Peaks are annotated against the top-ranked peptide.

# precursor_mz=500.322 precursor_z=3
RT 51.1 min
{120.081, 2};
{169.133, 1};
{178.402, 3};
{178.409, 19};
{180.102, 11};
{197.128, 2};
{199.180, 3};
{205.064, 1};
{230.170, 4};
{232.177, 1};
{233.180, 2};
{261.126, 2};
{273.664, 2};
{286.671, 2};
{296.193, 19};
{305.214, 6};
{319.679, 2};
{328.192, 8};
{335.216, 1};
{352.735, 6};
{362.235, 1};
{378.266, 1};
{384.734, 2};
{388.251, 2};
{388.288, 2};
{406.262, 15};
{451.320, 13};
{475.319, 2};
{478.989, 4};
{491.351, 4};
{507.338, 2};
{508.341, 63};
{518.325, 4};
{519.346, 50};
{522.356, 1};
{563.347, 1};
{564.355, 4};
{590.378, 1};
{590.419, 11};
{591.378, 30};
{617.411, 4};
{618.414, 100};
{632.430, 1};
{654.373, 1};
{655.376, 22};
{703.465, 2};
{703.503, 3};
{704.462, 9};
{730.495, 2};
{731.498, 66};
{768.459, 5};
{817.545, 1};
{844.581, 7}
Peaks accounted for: y(1) +K(+304.21) = 451.320; y(2) +G = 508.341; y(3) +M(+15.99) = 655.376; y(3)++ = 328.192; y(4) +L = 768.459; y(4)++ = 384.734; b(1) +(+304.21)-T = 406.262; b(2) +L = 519.346; b(3) +V = 618.414; b(4) +L = 731.498; b(5) +L = 844.581; y(3)-CH4SO = 591.378; y(3)-CH4SO++ = 296.193; y(3)-NH3++ = 319.679; y(4)-CH4SO = 704.462; y(4)-CH4SO++ = 352.735; y(5)-CH4SO = 817.545; a(1) = 378.266; a(2) = 491.351; a(3) = 590.419; a(4) = 703.503; p-CH4SO+++ = 478.989; internal M(+15.99)G = 205.064; internal LM(+15.99) = 261.126; whole tag = 305.214
Interpretation: (+304.21)-TLVLLM(+15.99)GK(+304.21)
Assignment confidence: firm, 99%
Modifications: a TMTpro tag on the N-terminus, oxidation on M6 and a TMTpro tag on K8; Elemental formula: C56[13C]14H125N11[15N]4O17S; Calculated mass: 1497.9450 Da; Matched intensity: 84%; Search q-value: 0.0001; Protein match: Profilin-1 (PFN1, P07737); Neutral mass: 1497.944 Da; Stretches of unproven order: none

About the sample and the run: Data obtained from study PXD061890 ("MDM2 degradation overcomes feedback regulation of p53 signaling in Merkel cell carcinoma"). The sample is from Homo sapiens. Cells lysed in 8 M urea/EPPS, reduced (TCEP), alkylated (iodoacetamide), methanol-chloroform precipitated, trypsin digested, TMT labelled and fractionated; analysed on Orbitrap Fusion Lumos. Protein digestion was performed with trypsin. The spectra come from Orbitrap Fusion Lumos, and fragmentation was by HCD.